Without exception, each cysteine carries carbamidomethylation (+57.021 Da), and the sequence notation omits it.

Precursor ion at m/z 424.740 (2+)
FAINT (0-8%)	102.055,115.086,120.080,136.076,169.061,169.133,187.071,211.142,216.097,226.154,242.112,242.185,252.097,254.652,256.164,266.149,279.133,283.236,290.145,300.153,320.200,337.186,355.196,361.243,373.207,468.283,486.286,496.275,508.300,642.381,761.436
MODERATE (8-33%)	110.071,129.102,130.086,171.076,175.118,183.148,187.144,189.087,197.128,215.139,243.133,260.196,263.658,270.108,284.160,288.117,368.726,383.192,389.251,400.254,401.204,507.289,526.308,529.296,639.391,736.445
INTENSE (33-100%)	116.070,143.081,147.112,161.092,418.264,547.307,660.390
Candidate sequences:
- STLEGTIK, confident
Formula: C36H65N9O14
Calculated mass: 847.4651 Da
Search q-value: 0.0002
Precursor neutral mass: 847.465 Da
Residues the ladder does not order: none
Fragment matches:
imm. E	102.055
y1-H2O	129.102
y1-NH3	130.086
y1	147.112
a2	161.092
internal-EG-H2O	169.061
b2-H2O	171.076
internal-EG	187.071
internal-TL-CO	187.144
b2	189.087
internal-TL-H2O	197.128
internal-TL	215.139
y2-H2O	242.185
internal-LE	243.133
y2	260.196
internal-EGT-H2O	270.108
b3-H2O	284.160
internal-EGT	288.117
internal-LEG	300.153
y3	361.243
y4-H2O	400.254
internal-TLEG	401.204
y4	418.264
y5-H2O	529.296
y5	547.307
y6-H2O	642.381
y6	660.390
y7	761.436

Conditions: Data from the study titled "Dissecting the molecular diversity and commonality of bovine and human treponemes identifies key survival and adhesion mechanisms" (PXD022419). Conditions of this sample: material: cell pellet. The peptides result from digestion with trypsin. Analysis was carried out on Q Exactive.